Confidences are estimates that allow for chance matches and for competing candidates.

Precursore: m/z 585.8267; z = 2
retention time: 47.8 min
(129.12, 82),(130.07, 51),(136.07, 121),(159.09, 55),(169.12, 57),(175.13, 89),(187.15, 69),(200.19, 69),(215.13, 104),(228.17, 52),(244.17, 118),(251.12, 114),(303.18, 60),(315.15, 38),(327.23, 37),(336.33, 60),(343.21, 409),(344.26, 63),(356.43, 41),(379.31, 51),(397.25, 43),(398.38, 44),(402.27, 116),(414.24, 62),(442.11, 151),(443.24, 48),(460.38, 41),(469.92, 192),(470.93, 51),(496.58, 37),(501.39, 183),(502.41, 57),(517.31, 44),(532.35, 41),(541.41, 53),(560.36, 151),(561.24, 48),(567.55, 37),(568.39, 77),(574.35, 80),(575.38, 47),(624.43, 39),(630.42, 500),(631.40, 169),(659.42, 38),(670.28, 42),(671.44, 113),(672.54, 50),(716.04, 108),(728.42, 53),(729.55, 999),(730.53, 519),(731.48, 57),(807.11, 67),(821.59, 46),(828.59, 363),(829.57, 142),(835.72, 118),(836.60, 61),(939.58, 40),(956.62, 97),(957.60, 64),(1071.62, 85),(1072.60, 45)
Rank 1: VDQVVEVVQR
Confidence in the match: 99%
Other contenders: none found
Chemical formula: C50H87N15O17
Calculated mass: 1169.6404 Da
Precursor error: -1.4 ppm
Share of listed intensity explained: 66%
Neutral mass: 1169.639 Da
Peptide ends: one end was not made by the enzyme
Order taken from the database: none
Matched peaks:
y1	175.13
a2	187.15
b2	215.13
y2	303.18
a3	315.15
b3	343.21
y3	402.27
a4	414.24
b4	442.11
b4 13C	443.24
y8-18^2+	469.92
y4	501.39
y4 13C	502.41
b5	541.41
y5	630.42
y5 13C	631.40
b6	670.28
y6	729.55
y6 13C	730.53
y7	828.59
y7 13C	829.57
y8-17	939.58
y8	956.62
y8 13C	957.60
y9	1071.62
y9 13C	1072.60

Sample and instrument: Proteins were digested with trypsin. The instrument was Orbitrap Fusion, and the fragmentation method was HCD. Fragment tolerance: 0.5 m/z.